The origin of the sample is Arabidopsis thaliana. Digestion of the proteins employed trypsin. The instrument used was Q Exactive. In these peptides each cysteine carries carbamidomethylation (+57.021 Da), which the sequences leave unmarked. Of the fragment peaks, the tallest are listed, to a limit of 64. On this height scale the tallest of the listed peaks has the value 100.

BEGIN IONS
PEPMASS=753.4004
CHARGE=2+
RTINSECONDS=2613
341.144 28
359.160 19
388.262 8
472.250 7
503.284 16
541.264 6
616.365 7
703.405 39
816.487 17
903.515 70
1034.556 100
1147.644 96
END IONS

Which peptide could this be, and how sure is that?
DGSVLMSISLDQLK
Confidence: 0.99

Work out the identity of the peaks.
388.262 -> y3+, 503.284 -> y4+, 616.365 -> y5+, 703.405 -> y6+, 816.487 -> y7+, 903.515 -> y8+, 1034.556 -> y9+, 1147.644 -> y10+, 359.160 -> b4+, 341.144 -> b4-H2O+

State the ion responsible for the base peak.
m/z 1034.556 is assigned as y9+, that is, the last 9 residues (MSISLDQLK), charge 1+.

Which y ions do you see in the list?
y3, y4, y5, y6, y7, y8, y9 and y10.